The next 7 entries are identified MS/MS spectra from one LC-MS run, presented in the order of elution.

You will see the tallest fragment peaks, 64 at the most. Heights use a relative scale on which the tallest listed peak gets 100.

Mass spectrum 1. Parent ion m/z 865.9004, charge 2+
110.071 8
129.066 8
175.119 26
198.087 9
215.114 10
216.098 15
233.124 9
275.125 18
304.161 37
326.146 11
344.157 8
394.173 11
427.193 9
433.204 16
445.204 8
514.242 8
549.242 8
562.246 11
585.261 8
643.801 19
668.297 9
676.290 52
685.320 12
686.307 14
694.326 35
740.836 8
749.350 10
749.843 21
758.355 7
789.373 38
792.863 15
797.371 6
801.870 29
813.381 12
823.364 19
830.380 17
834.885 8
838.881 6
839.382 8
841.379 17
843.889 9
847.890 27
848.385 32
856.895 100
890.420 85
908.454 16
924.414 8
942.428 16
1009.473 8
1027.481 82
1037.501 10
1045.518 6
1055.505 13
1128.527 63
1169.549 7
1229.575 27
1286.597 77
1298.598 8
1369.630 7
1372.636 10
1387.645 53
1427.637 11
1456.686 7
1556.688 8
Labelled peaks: 175.12 [y1] | 304.16 [y2] | 433.20 [y3] | 562.25 [y4] | 676.29 [y5] | 789.37 [y6] | 890.42 [y7] | 1027.48 [y8] | 514.24 [y8++] | 1128.53 [y9] | 1229.58 [y10] | 1286.60 [y11] | 643.80 [y11++] | 1387.65 [y12] | 694.33 [y12++] | 758.36 [y13++] | 801.87 [y14++] | 830.38 [y15++] | 129.07 [b2] | 216.10 [b3] | 344.16 [b4] | 445.20 [b5] | 841.38 [b9] | 942.43 [b10] | 1055.51 [b11] | 1169.55 [b12] | 1298.60 [b13] | 1427.64 [b14] | 1556.69 [b15] | 1009.47 [y8-H2O] | 1369.63 [y12-H2O] | 685.32 [y12-H2O++] | 749.35 [y13-H2O++] | 749.84 [y13-NH3++] | 792.86 [y14-H2O++] | 198.09 [b3-H2O] | 326.15 [b4-H2O] | 427.19 [b5-H2O] | 585.26 [b7-H2O] | 686.31 [b8-H2O] | 823.36 [b9-H2O] | 924.41 [b10-H2O] | 1037.50 [b11-H2O] | 813.38 [a9] | 856.90 [p-H2O++] | 110.07 [H immonium]
Peptide: AGSQTGTTHTINEEER, probability 99%
Chemical formula: C68H111N23O30 | Calculated mass: 1729.7867 Da | Mass error: -0.3 ppm | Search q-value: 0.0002 | Cleavage: one end was not made by the enzyme

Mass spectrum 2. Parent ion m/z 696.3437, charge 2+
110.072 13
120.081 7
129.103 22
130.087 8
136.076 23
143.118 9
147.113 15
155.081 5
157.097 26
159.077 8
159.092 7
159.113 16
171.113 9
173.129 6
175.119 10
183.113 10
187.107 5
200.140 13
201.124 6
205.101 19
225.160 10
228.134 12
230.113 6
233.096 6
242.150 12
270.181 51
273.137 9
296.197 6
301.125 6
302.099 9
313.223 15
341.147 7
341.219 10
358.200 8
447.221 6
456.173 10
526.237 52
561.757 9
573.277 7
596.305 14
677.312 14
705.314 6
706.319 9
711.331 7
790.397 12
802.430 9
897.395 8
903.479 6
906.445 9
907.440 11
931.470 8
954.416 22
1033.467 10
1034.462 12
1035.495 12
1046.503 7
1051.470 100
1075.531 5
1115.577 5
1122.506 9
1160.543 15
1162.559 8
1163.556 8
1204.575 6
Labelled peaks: 147.11 [y1] | 596.31 [y5] | 711.33 [y6] | 897.40 [y8] | 954.42 [y9] | 1051.47 [y10] | 526.24 [y10++] | 1122.51 [y11] | 561.76 [y11++] | 157.10 [b2] | 270.18 [b3] | 341.22 [b4] | 130.09 [y1-NH3] | 1033.47 [y10-H2O] | 129.10 [a2] | 313.22 [a4] | 143.12 [GL-CO internal] | 155.08 [PG internal] | 171.11 [GL internal] | 242.15 [GLA internal] | 302.10 [GED internal] | 341.15 [PGGE internal] | 456.17 [PGGED internal] | 120.08 [F immonium] | 1034.46 [y10-H2O M+1]
Peptide: VGLAPGGEDSFTNK, probability 99%
Chemical formula: C60H94N16O22 | Calculated mass: 1390.6729 Da | Mass error: -0.0 ppm | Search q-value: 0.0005 | Cleavage: one end was not made by the enzyme

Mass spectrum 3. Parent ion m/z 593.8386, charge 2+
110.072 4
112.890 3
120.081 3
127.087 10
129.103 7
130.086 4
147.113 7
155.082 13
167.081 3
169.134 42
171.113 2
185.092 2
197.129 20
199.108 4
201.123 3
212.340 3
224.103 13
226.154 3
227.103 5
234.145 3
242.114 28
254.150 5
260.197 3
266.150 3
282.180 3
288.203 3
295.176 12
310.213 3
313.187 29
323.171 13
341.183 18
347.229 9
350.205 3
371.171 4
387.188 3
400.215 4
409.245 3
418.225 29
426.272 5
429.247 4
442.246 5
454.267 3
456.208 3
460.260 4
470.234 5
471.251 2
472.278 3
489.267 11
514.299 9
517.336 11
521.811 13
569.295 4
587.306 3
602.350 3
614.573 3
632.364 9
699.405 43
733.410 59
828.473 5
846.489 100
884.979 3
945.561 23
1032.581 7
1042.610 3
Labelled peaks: 147.11 [y1] | 260.20 [y2] | 347.23 [y3] | 517.34 [y5] | 632.36 [y6] | 733.41 [y7] | 846.49 [y8] | 945.56 [y9] | 1042.61 [y10] | 521.81 [y10++] | 242.11 [b3] | 341.18 [b4] | 454.27 [b5] | 129.10 [y1-H2O] | 130.09 [y1-NH3] | 224.10 [b3-H2O] | 323.17 [b4-H2O] | 313.19 [a4] | 426.27 [a5] | 127.09 [GP-CO internal] | 155.08 [GP internal] | 169.13 [PV-CO internal] | 171.11 [VA internal] | 197.13 [PV internal] | 201.12 [SL internal] | 254.15 [GPV internal] | 310.21 [PVI internal] | 387.19 [TDVA internal]
Peptide: SGPVITDVASLK, probability 99%
Chemical formula: C52H91N13O18 | Calculated mass: 1185.6605 Da | Mass error: +1.8 ppm | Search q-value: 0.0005 | Cleavage: one end was not made by the enzyme

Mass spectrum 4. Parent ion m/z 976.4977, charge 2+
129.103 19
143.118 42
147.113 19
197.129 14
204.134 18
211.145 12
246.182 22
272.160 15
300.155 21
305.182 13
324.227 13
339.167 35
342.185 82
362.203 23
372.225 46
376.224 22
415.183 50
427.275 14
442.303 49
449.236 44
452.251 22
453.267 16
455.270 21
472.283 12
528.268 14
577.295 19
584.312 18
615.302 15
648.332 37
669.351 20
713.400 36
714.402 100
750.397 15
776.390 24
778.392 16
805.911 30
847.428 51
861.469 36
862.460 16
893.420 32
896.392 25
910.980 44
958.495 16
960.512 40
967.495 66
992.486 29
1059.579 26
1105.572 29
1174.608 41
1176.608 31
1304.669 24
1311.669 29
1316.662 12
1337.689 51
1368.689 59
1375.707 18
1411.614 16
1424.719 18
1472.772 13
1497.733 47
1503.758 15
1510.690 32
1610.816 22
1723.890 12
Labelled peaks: 147.11 [y1] | 204.13 [y2] | 305.18 [y3] | 362.20 [y4] | 449.24 [y5] | 577.30 [y6] | 648.33 [y7] | 776.39 [y8] | 847.43 [y9] | 960.51 [y10] | 1059.58 [y11] | 1174.61 [y12] | 1311.67 [y13] | 1368.69 [y14] | 1497.73 [y15] | 1610.82 [y16] | 805.91 [y16++] | 1723.89 [y17] | 862.46 [y17++] | 910.98 [y18++] | 342.19 [b3] | 455.27 [b4] | 584.31 [b5] | 778.39 [b7] | 893.42 [b8] | 992.49 [b9] | 1105.57 [b10] | 1176.61 [b11] | 1304.67 [b12] | 1375.71 [b13] | 1503.76 [b14] | 129.10 [y1-H2O] | 427.28 [a4] | 750.40 [a7] | 967.50 [p-H2O++] | 211.15 [PI internal] | 300.16 [IEG internal] | 324.23 [PII internal]
Peptide: MPIIEGHDVLAQAQSGTGK, probability 99%
Chemical formula: C83H138N24O28S | Calculated mass: 1950.9833 Da | Mass error: -1.3 ppm | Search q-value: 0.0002 | Cleavage: one end was not made by the enzyme

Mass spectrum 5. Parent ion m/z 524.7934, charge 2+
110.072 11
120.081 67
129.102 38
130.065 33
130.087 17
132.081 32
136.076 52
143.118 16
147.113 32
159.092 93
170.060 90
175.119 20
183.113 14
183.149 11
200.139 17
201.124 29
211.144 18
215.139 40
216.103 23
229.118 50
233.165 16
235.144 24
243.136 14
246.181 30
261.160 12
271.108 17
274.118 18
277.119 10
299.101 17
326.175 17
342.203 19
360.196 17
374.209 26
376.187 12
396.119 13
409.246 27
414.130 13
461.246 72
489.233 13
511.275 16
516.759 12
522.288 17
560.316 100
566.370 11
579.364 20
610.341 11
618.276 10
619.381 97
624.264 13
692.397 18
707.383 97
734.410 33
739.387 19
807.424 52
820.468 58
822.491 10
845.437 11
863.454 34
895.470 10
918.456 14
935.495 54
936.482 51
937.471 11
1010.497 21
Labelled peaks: 175.12 [y1] | 360.20 [y3] | 461.25 [y4] | 560.32 [y5] | 707.38 [y6] | 820.47 [y7] | 935.50 [y8] | 229.12 [b2] | 342.20 [b3] | 201.12 [a2] | 376.19 [DLF internal] | 120.08 [F immonium]
Peptide: IDLFVTGQR, probability 99%
Chemical formula: C47H77N13O14 | Calculated mass: 1047.5713 Da | Mass error: +0.9 ppm | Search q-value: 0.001 | Cleavage: one end was not made by the enzyme

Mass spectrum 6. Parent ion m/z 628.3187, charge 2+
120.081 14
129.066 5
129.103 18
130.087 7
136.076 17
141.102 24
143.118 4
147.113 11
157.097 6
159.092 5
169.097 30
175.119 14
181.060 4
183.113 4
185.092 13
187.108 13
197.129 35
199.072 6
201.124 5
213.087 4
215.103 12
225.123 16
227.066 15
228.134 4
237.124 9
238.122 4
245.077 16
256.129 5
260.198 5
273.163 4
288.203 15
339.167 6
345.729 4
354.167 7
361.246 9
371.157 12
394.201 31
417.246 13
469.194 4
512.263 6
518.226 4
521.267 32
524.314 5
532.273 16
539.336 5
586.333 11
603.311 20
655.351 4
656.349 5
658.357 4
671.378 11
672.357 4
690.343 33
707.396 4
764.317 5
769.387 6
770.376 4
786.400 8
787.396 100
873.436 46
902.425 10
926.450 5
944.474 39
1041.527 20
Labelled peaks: 147.11 [y1] | 260.20 [y2] | 361.25 [y3] | 524.31 [y4] | 671.38 [y5] | 786.40 [y6] | 873.44 [y7] | 944.47 [y8] | 1041.53 [y9] | 521.27 [y9++] | 215.10 [b2] | 129.10 [y1-H2O] | 130.09 [y1-NH3] | 769.39 [y6-NH3] | 512.26 [y9-H2O++] | 187.11 [a2] | 256.13 [PAS internal] | 371.16 [DPAS internal] | 518.23 [PASDF internal] | 120.08 [F immonium] | 136.08 [Y immonium]
Peptide: VDPASDFYTLK, probability 90%
Chemical formula: C58H86N12O19 | Calculated mass: 1254.6132 Da | Mass error: +7.7 ppm | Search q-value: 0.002 | Cleavage: one end was not made by the enzyme

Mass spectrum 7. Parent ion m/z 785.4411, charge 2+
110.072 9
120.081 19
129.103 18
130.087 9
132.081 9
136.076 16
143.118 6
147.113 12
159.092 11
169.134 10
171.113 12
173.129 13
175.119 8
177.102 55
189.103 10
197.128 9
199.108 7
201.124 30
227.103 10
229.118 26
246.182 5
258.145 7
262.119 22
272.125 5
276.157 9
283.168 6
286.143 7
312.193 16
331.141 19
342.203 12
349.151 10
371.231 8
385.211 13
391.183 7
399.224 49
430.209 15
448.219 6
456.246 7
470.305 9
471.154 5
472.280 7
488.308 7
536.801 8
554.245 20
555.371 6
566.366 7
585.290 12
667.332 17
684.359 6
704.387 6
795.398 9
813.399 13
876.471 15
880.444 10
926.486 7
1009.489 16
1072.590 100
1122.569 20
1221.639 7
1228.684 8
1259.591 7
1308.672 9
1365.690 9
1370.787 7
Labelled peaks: 147.11 [y1] | 488.31 [y4] | 704.39 [y6] | 876.47 [y8] | 1072.59 [y10] | 536.80 [y10++] | 1228.68 [y12] | 229.12 [b2] | 342.20 [b3] | 399.22 [b4] | 129.10 [y1-H2O] | 130.09 [y1-NH3] | 371.23 [y3-H2O] | 470.31 [y4-H2O] | 201.12 [a2] | 585.29 [PVTATD internal]
Peptide: DILGVPVTATDVEIK, probability 98%
Chemical formula: C70H120N16O24 | Calculated mass: 1568.8661 Da | Mass error: +1.0 ppm | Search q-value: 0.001 | Cleavage: one end was not made by the enzyme

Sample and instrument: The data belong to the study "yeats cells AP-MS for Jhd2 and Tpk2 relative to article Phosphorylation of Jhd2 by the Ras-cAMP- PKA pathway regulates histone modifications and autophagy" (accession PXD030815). Source organism: Saccharomyces cerevisiae. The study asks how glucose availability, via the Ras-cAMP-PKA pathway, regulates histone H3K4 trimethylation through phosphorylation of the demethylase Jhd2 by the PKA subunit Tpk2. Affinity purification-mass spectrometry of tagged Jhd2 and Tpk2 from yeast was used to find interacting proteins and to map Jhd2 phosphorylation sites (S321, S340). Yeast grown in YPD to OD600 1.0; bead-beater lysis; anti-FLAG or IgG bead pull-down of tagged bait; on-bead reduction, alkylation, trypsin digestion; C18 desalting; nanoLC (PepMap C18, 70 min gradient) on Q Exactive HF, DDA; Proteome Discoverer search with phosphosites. Recorded for this sample: material: affinity-purified protein complexes from cell lysate; medium: YPD rich medium; time: grown to OD600 1.0; extract: anti-FLAG or IgG bead affinity purification, on-bead trypsin digest. Proteolysis: trypsin. These are HCD spectra acquired on Q Exactive HF.